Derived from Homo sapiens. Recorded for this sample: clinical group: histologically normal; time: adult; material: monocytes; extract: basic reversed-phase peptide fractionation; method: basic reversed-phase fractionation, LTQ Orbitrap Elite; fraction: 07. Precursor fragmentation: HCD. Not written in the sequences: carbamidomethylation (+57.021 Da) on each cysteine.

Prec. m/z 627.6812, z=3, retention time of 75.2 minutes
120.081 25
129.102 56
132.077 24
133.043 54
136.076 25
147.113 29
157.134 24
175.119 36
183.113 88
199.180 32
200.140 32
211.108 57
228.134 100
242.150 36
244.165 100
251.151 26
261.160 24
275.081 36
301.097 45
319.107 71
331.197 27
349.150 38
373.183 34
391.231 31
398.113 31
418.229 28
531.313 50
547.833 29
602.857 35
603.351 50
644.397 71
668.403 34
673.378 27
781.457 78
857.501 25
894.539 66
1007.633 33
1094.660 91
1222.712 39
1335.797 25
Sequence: LNCSALQSLLHLLSSPK
Conf.: 99%
PTMs: only the fixed ones
Formula: C82H141N23O25S
Monoisotopic mass: 1880.0190 Da
Explained intensity: 75%
Organism: Homo sapiens
Measured neutral mass: 1880.022 Da
Order taken from the database: L1-N2, C3-A5
Peak identities:
| m/z | ion |
|---|---|
| 129.10 | y1-H2O |
| 133.04 | immonium C(cam) |
| 147.11 | y1 |
| 200.14 | a2 |
| 211.11 | b2-NH3 |
| 228.13 | b2 |
| 242.15 | internal-LQ |
| 244.17 | y2 |
| 251.15 | internal-LH |
| 275.08 | internal-NC |
| 301.10 | internal-CSA-H2O |
| 319.11 | internal-CSA |
| 331.20 | y3 |
| 391.23 | y7²⁺ |
| 418.23 | y4 |
| 531.31 | y5 |
| 547.83 | y10²⁺ |
| 602.86 | y11-H2O²⁺ |
| 603.35 | y11-NH3²⁺ |
| 644.40 | y6 |
| 668.40 | y12²⁺ |
| 781.46 | y7 |
| 894.54 | y8 |
| 1007.63 | y9 |
| 1094.66 | y10 |
| 1222.71 | y11 |
| 1335.80 | y12 |